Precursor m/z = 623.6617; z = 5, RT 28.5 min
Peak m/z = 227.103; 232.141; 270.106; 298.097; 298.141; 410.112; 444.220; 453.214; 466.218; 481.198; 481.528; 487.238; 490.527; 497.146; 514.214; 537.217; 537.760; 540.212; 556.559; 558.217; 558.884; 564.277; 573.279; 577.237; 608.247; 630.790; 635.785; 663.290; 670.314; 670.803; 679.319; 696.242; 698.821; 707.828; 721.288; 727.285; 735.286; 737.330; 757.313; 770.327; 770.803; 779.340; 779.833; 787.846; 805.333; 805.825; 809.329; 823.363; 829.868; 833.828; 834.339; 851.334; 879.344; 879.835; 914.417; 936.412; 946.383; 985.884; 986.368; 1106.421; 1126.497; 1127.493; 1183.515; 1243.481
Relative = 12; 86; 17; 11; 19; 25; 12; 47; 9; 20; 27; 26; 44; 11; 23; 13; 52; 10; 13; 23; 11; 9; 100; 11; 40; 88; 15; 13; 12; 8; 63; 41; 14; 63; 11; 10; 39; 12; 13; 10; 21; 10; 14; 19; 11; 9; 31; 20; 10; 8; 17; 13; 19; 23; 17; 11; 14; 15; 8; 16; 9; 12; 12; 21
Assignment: C[+39.9949]EHSQALHC[+57.0215]HPEAC[+57.0215]GPDATC[+57.0215]VNRPDGR - 70% or anything else - 30%
Matched peaks: 227.103 [internal-PE] | 232.141 [y2] | 298.097 [internal-HC[+57.0215]] | 298.141 [internal-PEA] | 410.112 [b3] | 444.220 [y4] | 453.214 [y12³⁺] | 487.238 [y8²⁺] | 490.527 [b12³⁺] | 497.146 [b4] | 514.214 [b13³⁺] | 537.760 [y9²⁺] | 564.277 [y10-H2O²⁺] | 573.279 [y10²⁺] | 630.790 [y11²⁺] | 670.314 [y12-H2O²⁺] | 670.803 [y12-NH3²⁺] | 679.319 [y12²⁺] | 696.242 [b6] | 698.821 [y13-H2O²⁺] | 707.828 [y13²⁺] | 735.286 [b12²⁺] | 770.803 [b13²⁺] | 779.340 [y14-NH3²⁺] | 787.846 [y14²⁺] | 809.329 [b7] | 823.363 [y15²⁺] | 879.344 [b15²⁺] | 936.412 [y17²⁺] | 946.383 [b8] | 1106.421 [b9] | 1243.481 [b10]

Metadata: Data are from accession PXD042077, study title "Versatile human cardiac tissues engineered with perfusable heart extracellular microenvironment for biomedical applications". This sample is of Sus scrofa domesticus origin. Cleaved with trypsin. These are HCD spectra acquired on Q Exactive HF.